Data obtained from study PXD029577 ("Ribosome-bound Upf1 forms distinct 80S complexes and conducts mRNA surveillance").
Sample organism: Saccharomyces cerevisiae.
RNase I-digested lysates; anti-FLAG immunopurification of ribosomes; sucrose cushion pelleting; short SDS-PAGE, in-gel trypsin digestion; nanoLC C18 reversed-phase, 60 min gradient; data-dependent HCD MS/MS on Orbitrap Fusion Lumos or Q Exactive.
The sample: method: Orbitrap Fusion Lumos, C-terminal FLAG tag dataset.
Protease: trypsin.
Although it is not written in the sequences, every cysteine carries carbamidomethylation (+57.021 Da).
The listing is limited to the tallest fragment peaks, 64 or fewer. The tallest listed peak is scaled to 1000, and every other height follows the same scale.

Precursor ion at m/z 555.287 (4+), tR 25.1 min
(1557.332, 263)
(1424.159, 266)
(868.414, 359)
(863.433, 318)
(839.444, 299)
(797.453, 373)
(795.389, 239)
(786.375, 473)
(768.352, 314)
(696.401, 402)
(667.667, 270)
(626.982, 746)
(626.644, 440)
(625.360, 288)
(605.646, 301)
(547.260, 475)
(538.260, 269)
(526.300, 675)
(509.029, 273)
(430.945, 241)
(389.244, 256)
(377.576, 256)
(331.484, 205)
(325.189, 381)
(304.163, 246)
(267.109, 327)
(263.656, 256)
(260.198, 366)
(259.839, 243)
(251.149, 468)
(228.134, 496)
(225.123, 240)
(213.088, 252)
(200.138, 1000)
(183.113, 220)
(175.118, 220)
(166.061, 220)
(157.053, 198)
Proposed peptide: NLLHSDDTKHM[Oxidation]LTAVHELK (confidence 0.90)
Modifications: oxidation on M11 | Molecular formula: C95H156N28O31S | Calculated mass: 2217.1212 Da | Share of listed intensity explained: 40% | Cleavages seen: 8 of 18 | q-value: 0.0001
Ion assignments: a2 at 200.138 | y16^3+ iso1 at 626.982 | y4 at 526.300 | b2 at 228.134 | y16^3+ at 626.644 | y6 at 696.401 | y7 at 797.453 | y2 at 260.198 | y5 at 625.360 | y3 at 389.244 | y4^2+ at 263.656